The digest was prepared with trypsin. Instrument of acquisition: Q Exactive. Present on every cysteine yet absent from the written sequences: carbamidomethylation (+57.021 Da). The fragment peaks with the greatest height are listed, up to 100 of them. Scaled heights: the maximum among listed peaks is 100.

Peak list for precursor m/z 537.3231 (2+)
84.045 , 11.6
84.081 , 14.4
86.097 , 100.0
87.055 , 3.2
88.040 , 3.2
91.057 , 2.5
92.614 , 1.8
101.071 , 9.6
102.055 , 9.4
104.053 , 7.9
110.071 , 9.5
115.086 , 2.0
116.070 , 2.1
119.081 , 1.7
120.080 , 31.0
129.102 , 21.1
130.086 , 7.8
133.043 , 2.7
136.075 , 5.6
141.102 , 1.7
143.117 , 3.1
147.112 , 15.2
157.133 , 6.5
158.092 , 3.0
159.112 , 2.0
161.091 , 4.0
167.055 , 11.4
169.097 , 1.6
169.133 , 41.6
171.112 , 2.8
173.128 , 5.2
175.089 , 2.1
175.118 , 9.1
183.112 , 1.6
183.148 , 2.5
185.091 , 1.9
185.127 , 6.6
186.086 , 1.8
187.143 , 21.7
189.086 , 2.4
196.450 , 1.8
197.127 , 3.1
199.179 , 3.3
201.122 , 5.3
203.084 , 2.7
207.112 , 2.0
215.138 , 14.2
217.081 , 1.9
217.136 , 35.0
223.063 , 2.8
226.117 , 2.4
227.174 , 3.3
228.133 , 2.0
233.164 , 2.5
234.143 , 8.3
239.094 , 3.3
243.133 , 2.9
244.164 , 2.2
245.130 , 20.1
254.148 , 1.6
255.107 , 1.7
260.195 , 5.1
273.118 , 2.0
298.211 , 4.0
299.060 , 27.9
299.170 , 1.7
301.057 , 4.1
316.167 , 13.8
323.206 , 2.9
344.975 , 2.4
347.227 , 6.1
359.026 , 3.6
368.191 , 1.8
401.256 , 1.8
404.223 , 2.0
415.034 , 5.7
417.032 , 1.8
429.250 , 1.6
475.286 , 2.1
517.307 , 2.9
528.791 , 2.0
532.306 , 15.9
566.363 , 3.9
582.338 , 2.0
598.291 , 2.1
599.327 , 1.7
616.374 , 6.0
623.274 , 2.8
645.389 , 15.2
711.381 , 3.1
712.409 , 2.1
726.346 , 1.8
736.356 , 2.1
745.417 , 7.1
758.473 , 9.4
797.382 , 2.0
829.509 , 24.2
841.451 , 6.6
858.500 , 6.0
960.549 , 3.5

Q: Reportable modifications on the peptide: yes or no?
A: No.

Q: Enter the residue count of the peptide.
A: It has 10 residues.

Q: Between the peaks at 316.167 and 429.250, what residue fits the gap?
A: Measured gap 113.083 versus residue mass 113.084: a match to leucine or isoleucine (L/I).

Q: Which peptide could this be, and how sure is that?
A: LMALLGQSLK
Match confidence: confident

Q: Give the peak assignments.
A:
147.112  y1
260.195  y2
347.227  y3
475.286  y4
532.306  y5
645.389  y6
758.473  y7
829.509  y8
960.549  y9
245.130  b2
316.167  b3
429.250  b4
129.102  y1-H2O
130.086  y1-NH3
217.136  a2
401.256  a4
255.107  GQS-H2O internal
273.118  GQS internal
298.211  ALL internal
299.170  LGQ internal
84.045  Q-NH3 immonium
84.081  K-NH3 immonium
86.097  L/I immonium
101.071  Q immonium
104.053  M immonium